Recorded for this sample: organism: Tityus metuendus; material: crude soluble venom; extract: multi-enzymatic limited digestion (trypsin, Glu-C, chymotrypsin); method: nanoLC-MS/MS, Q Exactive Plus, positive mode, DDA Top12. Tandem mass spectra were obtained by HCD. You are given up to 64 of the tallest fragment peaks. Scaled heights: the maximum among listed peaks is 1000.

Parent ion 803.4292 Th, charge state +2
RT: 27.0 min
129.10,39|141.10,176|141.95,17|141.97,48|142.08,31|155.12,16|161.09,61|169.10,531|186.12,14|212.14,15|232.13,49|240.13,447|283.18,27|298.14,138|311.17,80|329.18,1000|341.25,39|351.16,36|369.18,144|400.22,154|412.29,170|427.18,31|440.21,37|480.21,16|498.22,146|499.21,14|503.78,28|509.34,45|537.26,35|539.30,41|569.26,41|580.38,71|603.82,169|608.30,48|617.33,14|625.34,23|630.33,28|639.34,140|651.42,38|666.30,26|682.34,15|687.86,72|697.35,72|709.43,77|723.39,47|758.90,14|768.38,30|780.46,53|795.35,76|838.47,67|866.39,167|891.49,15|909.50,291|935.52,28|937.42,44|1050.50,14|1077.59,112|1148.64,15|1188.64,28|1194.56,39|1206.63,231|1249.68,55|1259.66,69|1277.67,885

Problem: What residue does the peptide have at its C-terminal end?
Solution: Alanine [A].

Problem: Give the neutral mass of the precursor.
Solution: From (m/z − 1.00728) × 2 we get 1604.844 Da.

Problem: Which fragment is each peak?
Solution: 141.10: int AP-CO | 161.09: y2 | 169.10: int AP | 232.13: y3 | 240.13: int APA | 298.14: int PAE | 311.17: y4-H2O | 329.18: y4 | 341.25: b3 | 369.18: int APAE | 400.22: y5 | 412.29: b4 | 427.18: int PAEE | 498.22: int PAEEA | 503.78: b10++ | 509.34: b5 | 537.26: int PAEAPA | 539.30: b11++ | 580.38: b6 | 603.82: b12++ | 630.33: b13-H2O++ | 639.34: b13++ | 687.86: b14++ | 697.35: y8 | 709.43: b7 | 723.39: b15++ | 758.90: b16++ | 768.38: y9 | 838.47: b8 | 891.49: b9-H2O | 909.50: b9 | 1077.59: b11 | 1194.56: y13 | 1206.63: b12 | 1249.68: a13 | 1259.66: b13-H2O | 1277.67: b13

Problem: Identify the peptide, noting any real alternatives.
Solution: KVLAPAEEAPAEAPAAA, high